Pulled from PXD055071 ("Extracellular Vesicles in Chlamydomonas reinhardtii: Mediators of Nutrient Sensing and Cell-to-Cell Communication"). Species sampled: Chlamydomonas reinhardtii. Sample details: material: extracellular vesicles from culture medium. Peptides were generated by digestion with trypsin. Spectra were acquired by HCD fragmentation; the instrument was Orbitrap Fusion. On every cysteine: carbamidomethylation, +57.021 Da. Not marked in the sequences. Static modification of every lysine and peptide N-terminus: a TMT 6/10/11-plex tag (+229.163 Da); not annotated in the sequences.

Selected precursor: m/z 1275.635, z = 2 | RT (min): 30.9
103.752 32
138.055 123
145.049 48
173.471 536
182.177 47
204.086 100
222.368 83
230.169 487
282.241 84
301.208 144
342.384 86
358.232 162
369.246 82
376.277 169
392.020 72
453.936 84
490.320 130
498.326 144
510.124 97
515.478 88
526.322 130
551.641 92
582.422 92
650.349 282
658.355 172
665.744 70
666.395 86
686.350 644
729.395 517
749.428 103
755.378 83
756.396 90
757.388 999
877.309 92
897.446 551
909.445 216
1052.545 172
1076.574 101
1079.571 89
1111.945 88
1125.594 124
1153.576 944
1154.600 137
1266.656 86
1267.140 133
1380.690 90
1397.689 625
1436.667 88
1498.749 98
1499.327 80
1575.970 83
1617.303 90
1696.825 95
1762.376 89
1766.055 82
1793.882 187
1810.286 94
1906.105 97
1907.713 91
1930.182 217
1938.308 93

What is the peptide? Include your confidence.
AGPACAPPTTPFPFCVCNK (almost certain)

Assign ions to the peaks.
230.169 intact tag, 301.208 b1+, 358.232 b2+, 376.277 y1+, 490.320 y2+, 498.326 a4+, 526.322 b4+, 650.349 y3+, 658.355 a5+, 686.350 b5+, 729.395 a6+, 749.428 y4+, 757.388 b6+, 897.446 y13++, 909.445 y5+, 1052.545 b9+, 1125.594 a10+, 1153.576 b10+, 1266.656 precursor-H2O++, 1267.140 precursor-NH3++, 1380.690 y9-NH3+, 1397.689 b12+, 1498.749 y10+, 1696.825 y12+, 1793.882 y13+

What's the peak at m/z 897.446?
The peak at m/z 897.446 comes from y13++, that is, the last 13 residues (PPTTPFPFCVCNK), charge 2+.

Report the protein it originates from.
Pherophorin domain-containing protein (CHLRE_05g238650v5, A0A2K3DT03), residues 398 to 416 (other genes whose proteins hold it: 1).